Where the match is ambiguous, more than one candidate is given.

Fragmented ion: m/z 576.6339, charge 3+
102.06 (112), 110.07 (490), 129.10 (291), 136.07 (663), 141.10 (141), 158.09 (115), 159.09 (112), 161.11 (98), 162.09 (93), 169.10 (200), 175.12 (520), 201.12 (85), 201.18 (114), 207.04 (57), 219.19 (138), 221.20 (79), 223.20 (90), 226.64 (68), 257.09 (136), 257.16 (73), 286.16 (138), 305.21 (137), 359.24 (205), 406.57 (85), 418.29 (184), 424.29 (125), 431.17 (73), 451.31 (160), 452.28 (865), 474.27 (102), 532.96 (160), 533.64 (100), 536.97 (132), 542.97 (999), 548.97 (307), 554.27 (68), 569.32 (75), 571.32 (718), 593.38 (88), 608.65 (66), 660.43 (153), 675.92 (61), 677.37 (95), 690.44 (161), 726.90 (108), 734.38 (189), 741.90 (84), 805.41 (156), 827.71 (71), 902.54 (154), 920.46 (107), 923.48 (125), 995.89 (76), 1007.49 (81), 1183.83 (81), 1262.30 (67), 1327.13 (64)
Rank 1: [+304.2054]-FPATSDAYPDALR
Reliability: 0.99
Mods: an iTRAQ 8-plex tag on the N-terminus; Elemental formula: C71[13C]7H118N19[15N]O24; Monoisotopic mass: 1726.8833 Da; Backbone bonds with an ion: 9 of 12; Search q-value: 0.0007; Species: Phaeodactylum tricornutum; Observed mass: 1726.880 Da
Labelled peaks: immonium Y = 136.07, y1-NH3 = 158.09, y1 = 175.12, y5^2 = 286.16, y3 = 359.24, a1 = 424.29, b1 = 452.28, y4 = 474.27, y5 = 571.32, y6 = 734.38, y7 = 805.41, y8 = 920.46, b6 = 923.48, y9 = 1007.49

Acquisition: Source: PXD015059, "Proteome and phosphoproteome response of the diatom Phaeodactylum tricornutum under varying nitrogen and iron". Organism of origin: Phaeodactylum tricornutum. The protein sample was treated with trypsin for digestion. Instrument of acquisition: LTQ Orbitrap Velos.